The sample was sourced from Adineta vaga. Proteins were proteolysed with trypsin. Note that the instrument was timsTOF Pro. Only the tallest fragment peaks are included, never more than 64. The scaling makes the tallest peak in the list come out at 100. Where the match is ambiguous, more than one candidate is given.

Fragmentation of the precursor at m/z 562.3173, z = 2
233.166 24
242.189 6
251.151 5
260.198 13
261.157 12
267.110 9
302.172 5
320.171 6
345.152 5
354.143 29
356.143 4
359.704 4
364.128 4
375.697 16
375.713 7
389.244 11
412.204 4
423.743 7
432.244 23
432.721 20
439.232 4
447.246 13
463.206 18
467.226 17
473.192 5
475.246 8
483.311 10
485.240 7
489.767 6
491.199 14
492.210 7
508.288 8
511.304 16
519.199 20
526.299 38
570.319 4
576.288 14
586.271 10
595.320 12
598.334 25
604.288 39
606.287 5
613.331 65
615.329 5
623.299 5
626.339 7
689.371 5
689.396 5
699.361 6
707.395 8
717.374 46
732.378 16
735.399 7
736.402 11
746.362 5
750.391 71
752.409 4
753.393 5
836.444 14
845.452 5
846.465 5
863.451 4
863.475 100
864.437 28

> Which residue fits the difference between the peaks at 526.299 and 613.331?
The two peaks differ by 87.032; this matches serine (S), residue mass 87.032.

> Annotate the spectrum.
233.166 is a2; 242.189 is y2-H2O; 251.151 is LH internal; 260.198 is y2; 261.157 is b2; 267.110 is HE internal; 354.143 is SHE internal; 375.697 is y6++; 389.244 is y3; 432.244 is y7++; 432.721 is b7++; 467.226 is SHEL internal; 475.246 is LHSH internal; 483.311 is a4; 491.199 is HSHE internal; 508.288 is y4-H2O; 511.304 is b4; 526.299 is y4; 595.320 is y5-H2O; 598.334 is b5; 613.331 is y5; 707.395 is a6; 717.374 is b6-H2O; 732.378 is y6-H2O; 735.399 is b6; 750.391 is y6; 836.444 is a7; 845.452 is y7-H2O; 863.475 is y7; 864.437 is b7

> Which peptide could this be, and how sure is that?
FILHSHELK - firm

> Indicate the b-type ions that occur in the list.
b2, b4, b5, b6 and b7.

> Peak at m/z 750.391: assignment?
m/z 750.391, ion y6, the last 6 residues (HSHELK), charge 1+.